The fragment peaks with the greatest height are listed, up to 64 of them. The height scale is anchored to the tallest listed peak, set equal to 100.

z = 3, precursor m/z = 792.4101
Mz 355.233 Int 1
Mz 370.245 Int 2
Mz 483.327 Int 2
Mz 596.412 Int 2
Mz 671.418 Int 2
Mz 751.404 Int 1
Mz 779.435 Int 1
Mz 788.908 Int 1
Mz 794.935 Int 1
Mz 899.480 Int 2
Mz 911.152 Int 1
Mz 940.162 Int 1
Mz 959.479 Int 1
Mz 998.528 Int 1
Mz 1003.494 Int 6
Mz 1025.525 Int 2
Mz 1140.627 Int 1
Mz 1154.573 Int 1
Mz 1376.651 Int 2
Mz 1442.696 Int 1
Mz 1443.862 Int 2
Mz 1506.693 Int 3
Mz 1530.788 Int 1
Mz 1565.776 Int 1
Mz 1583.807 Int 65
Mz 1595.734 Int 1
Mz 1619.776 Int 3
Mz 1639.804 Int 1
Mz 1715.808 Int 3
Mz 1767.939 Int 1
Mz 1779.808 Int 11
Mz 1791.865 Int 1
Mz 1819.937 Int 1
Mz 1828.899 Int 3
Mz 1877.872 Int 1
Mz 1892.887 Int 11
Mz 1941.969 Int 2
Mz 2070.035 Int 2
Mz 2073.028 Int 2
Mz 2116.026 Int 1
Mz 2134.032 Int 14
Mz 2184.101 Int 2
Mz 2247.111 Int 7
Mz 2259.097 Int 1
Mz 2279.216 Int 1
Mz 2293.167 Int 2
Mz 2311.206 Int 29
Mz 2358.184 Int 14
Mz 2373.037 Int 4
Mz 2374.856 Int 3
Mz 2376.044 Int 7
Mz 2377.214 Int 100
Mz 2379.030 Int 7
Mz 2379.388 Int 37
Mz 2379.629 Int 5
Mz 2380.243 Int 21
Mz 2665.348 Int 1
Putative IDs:
- KIQLLC(+57.02)LM(+15.99)EMTFTRPANHR, probability 45%
- KIQLLC(+57.02)LMEM(+15.99)TFTRPANHR, probability 45%
Positional isomers that this scan does not fully resolve.
Source protein: 26S proteasome non-ATPase regulatory subunit 13 (Psmd13, Q9WVJ2); Observed mass: 2374.208 Da
Peaks accounted for (first sequence): b(3) (370.25); b(4) (483.33); b(5) (596.41); y(8) (998.53); y(16)(2+) (1003.49); y(12)-64 (1442.70); y(12) (1506.69); y(13) (1619.78); y(14)-64 (1715.81); y(14) (1779.81); y(15)-64 (1828.90); y(15) (1892.89); y(16)-64 (1941.97); y(17)-64 (2070.04); y(17)-18 (2116.03); y(17) (2134.03); y(18) (2247.11)

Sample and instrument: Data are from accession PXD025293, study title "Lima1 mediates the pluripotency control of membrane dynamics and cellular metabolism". The specimen is from Mus musculus. Recorded for this sample: treatment: proximity-dependent biotinylation of Lima1 interactors; extract: anti-biotin antibody enrichment of biotinylated peptides. Proteins were proteolysed with trypsin. Source instrument: timsTOF Pro. Note that fragments of known charge are reported as if singly charged.